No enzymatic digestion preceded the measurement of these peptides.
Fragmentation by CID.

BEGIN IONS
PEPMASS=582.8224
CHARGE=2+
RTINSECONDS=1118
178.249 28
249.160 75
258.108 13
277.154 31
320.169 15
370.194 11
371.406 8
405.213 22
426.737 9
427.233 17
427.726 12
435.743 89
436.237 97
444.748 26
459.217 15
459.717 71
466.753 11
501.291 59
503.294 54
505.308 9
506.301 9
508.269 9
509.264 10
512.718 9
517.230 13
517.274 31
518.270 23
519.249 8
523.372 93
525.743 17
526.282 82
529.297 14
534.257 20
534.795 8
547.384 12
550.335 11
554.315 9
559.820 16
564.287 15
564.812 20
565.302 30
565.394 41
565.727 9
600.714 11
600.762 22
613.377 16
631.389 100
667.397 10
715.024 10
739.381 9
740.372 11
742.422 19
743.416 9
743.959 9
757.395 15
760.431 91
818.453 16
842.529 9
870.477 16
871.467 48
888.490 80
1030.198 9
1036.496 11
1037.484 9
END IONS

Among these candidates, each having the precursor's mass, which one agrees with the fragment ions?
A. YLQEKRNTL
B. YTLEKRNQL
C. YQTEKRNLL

It is A, YLQEKRNTL. Compare the matched b and y ions: 12 for A, 2 for B and 2 for C.

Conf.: high, 99%
Fragment annotation: a2 = 249.160, int QE = 258.108, b2 = 277.154, b3 = 405.213, y7-H2O^2 = 435.743, y7-NH3^2 = 436.237, y7^2 = 444.748, b7^2 = 466.753, y8^2 = 501.291, y4 = 503.294, b8-H2O^2 = 508.269, b4-NH3 = 517.230, b8^2 = 517.274, b4 = 534.257, y5-H2O = 613.377, y5 = 631.389, y6-H2O = 742.422, y6 = 760.431, b6 = 818.453, y7-H2O = 870.477, y7-NH3 = 871.467, y7 = 888.490